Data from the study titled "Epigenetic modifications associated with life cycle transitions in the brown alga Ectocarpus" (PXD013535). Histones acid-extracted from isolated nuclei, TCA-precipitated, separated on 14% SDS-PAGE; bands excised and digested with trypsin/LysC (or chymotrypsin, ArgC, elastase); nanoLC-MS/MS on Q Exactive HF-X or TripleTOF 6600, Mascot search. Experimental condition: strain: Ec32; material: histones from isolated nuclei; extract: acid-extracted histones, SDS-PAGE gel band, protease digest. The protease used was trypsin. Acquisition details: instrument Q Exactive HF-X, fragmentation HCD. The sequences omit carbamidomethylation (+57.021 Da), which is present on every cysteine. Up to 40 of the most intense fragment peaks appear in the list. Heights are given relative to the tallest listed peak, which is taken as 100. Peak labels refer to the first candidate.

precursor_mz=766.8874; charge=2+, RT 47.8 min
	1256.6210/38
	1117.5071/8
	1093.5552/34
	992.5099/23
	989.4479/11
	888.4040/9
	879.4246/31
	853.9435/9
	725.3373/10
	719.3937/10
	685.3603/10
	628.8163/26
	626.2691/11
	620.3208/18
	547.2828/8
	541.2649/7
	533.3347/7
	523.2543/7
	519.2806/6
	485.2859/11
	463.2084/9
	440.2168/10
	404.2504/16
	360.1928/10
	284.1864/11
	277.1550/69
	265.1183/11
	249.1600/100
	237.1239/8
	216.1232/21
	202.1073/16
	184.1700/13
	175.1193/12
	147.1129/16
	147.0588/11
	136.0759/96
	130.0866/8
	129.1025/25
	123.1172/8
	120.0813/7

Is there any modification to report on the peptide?
None.

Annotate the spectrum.
y1-H2O: 129.1025
y1-NH3: 130.0866
Imm-Y: 136.0759
y1: 147.1129
internal YT-CO: 237.1239
a2: 249.1600
internal YT: 265.1183
b2: 277.1550
y3: 404.2504
b3: 440.2168
y4: 519.2806
b4-H2O: 523.2543
b4: 541.2649
y9++: 547.2828
y5: 620.3208
y10++: 628.8163
y11++: 685.3603
y6: 719.3937
y7: 879.4246
y8: 992.5099
y9: 1093.5552
y10: 1256.6210

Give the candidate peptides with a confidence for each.
* YLYTLCVTDKEK | 0.99

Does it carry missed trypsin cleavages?
Yes, 1; the enzyme did not cut after K10.

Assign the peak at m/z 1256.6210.
m/z: 1256.6210 | Ion: y10 | Description: the last 10 residues (YTLCVTDKEK), charge 1+

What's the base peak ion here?
That peak, m/z 249.1600, is a2: the first 2 residues (YL), charge 1+, minus CO.

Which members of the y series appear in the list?
y1, y3, y4, y5, y6, y7, y8, y9, y10 and y11.